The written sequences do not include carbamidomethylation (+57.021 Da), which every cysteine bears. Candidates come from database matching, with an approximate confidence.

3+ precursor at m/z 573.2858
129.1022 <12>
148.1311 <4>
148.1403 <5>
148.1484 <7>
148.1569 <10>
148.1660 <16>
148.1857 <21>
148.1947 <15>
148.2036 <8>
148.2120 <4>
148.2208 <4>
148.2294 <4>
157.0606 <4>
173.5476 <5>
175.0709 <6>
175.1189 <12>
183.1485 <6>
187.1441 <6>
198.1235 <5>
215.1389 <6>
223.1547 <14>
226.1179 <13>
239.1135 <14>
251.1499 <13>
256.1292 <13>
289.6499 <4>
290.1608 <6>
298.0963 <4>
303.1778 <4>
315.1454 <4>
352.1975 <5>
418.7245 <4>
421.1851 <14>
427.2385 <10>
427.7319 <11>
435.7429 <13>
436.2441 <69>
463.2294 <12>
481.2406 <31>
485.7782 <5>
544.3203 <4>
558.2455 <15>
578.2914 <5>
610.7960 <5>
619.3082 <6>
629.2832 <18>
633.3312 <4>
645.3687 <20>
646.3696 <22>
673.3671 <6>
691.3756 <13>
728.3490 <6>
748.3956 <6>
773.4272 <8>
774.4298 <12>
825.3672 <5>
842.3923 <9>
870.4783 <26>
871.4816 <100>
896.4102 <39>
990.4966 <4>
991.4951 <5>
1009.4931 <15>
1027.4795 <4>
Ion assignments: 421.1851 (y3) | 558.2455 (y4) | 629.2832 (y5) | 315.1454 (y5 2+) | 728.3490 (y6) | 842.3923 (y7) | 1027.4795 (y9) | 619.3082 (y11 2+) | 239.1135 (b2) | 352.1975 (b3) | 481.2406 (b4) | 578.2914 (b5) | 289.6499 (b5 2+) | 691.3756 (b6) | 748.3956 (b7) | 990.4966 (b9) | 129.1022 (y1-H2O) | 825.3672 (y7-NH3) | 610.7960 (y11-NH3 2+) | 463.2294 (b4-H2O) | 673.3671 (b6-H2O)
ID: HTLEPLGQNVAHCNK
Chance of being right: 99%
Mods: only the fixed ones
Cleavages seen: 11 of 14
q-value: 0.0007
Measured neutral mass: 1716.836 Da
Order not fixed by the main ion series: H1-T2, C13-K15

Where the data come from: Cleaved with trypsin. MS instrument: Orbitrap Fusion.